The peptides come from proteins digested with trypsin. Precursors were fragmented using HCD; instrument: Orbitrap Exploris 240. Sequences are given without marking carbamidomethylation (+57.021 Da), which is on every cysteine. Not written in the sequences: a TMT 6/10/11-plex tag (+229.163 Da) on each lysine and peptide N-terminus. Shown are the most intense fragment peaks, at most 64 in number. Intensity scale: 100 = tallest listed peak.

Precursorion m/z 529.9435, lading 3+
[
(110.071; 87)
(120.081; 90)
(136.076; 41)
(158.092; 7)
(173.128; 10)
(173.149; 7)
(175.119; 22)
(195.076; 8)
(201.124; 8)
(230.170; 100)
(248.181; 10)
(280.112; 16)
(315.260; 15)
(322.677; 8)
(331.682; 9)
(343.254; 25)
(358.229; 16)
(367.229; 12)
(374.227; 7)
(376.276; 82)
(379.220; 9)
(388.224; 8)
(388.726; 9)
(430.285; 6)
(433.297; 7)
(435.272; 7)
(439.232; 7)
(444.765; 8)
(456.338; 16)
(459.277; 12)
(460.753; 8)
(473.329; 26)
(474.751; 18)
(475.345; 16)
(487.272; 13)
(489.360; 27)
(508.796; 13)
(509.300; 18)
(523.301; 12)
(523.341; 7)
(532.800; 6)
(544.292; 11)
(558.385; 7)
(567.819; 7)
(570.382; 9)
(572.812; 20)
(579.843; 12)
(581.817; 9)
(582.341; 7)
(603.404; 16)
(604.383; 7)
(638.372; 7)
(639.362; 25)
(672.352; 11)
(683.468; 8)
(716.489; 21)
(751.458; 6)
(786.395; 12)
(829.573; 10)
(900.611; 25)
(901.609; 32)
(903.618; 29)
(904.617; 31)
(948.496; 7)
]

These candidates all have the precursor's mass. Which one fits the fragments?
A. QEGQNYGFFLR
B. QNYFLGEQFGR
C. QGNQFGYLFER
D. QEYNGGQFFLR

Final answer: A, QEGQNYGFFLR.

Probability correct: 0.99
Peak assignments: imm(F) (120.081) | imm(Y) (136.076) | y1-NH3 (158.092) | y1 (175.119) | whole tag (230.170) | b1 (358.229) | y3 (435.272) | a2 (459.277) | b2 (487.272) | b3 (544.292) | y4 (582.341) | y5 (639.362) | b4 (672.352) | b5 (786.395)